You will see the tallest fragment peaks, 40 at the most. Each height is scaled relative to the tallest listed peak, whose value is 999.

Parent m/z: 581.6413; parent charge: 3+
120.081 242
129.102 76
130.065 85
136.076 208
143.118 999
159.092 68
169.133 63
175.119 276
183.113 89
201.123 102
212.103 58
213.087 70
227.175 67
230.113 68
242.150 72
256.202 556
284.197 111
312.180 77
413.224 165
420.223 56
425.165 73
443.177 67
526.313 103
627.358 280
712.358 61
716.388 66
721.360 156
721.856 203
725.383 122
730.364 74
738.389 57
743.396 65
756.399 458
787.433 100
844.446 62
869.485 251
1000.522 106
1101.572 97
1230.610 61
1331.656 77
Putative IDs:
* [Carbamidomethyl]-ILQTETMIETLTHR: moderate, 70%
Fragment matches: y1 +R 175.119 | y2 +H 312.180 | y3 +T 413.224 | y4 +L 526.313 | y5 +T 627.358 | y6 +E 756.399 | y7 +I 869.485 | y8 +M 1000.522 | y9 +T 1101.572 | y10 +E 1230.610 | y11 +T 1331.656 | y12++ +Q 730.364 | b2 +[Carbamidomethyl]-IL 284.197 | b6 743.396 | y6-H2O 738.389 | y12-H2O++ 721.360 | y12-NH3++ 721.856 | b6-H2O 725.383 | a1 143.118 | a2 256.202 | int. QT-H2O 212.103 | int. QT 230.113 | int. LQ 242.150

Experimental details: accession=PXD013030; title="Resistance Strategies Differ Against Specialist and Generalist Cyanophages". Sample conditions: organism: Synechococcus; treatment: cyanophage infection. Peptides were generated by digestion with trypsin. Tandem mass spectra were obtained on Q Exactive by means of HCD fragmentation.